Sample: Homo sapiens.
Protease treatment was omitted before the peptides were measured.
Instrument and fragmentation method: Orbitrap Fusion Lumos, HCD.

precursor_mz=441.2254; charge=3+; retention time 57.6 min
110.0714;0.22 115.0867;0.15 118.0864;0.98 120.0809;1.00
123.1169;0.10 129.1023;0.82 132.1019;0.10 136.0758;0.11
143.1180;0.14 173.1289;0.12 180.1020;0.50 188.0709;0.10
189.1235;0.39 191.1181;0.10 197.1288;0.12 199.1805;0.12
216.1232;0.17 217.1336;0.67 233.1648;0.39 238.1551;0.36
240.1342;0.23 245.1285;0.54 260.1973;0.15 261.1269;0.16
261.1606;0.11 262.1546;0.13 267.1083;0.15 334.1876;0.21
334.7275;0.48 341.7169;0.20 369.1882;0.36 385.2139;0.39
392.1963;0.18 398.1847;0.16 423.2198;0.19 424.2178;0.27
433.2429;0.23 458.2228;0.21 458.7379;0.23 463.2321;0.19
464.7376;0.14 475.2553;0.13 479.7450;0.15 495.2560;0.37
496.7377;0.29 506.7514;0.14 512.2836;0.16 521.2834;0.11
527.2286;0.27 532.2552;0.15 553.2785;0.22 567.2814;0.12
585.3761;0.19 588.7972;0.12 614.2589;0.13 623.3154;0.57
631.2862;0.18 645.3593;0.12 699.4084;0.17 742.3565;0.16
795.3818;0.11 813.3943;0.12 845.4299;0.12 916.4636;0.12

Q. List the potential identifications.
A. IM[Oxidation]HESKPFFAV
Assignment confidence: firm

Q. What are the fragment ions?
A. y1 (118.0864) | y2 (189.1235) | b2 (261.1269) | b3 (398.1847) | b4 (527.2286) | b5 (614.2589) | b6 (742.3565) | b9^2 (567.2814) | b2-CH4SO (197.1288) | b3-CH4SO (334.1876) | b4-CH4SO (463.2321) | internal-PFF (392.1963) | immonium H (110.0714) | immonium F (120.0809)